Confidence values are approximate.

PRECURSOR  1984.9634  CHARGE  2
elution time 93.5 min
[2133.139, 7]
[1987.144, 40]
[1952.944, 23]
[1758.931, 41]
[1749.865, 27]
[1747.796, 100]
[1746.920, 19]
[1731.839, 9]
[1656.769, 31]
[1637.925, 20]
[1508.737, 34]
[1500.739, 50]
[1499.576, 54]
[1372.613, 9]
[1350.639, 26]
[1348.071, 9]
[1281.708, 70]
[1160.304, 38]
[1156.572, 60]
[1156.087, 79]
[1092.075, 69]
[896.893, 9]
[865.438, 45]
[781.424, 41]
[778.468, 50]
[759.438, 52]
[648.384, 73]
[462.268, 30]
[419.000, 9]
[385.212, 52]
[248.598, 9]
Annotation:
462.27: y4
759.44: y7 +PSL
1952.94: y18
1747.80: b16
1508.74: y28-NH3++
What it could be:
#1 LFATEATSDWLNANNVPATPVAWPSQEGQNPSLSSIR - weak

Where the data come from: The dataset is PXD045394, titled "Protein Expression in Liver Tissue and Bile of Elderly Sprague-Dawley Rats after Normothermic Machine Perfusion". Sample: Rattus norvegicus. Recorded for this sample: strain: Sprague-Dawley; material: liver tissue. Enzyme used for proteolysis: trypsin. Data acquired on impact II.